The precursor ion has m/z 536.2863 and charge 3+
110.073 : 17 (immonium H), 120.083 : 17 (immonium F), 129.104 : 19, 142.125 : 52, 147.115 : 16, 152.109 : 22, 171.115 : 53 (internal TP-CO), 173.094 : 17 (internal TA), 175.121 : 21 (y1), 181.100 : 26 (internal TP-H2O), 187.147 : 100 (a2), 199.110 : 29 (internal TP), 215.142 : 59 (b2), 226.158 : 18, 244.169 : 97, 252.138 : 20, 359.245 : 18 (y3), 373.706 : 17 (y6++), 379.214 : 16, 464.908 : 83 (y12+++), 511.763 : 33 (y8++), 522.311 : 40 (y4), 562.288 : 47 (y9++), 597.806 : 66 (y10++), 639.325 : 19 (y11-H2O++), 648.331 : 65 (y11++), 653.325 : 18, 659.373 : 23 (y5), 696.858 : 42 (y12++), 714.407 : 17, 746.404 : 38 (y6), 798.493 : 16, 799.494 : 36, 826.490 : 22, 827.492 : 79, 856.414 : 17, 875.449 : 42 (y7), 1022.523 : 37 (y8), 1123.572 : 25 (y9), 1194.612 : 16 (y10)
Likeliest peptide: LTPTATFESHYIAR, probability 99%
Mods: none; Elemental formula: C73H111N19O22; Calculated monoisotopic mass: 1605.8151 Da; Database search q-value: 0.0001; Measured neutral mass: 1605.837 Da; Order taken from the database: L1-T2, I12-A13

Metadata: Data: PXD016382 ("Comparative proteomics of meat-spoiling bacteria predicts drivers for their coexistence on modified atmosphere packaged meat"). The peptides result from digestion with trypsin. Fragmentation was carried out by HCD, with Q Exactive HF-X as the instrument.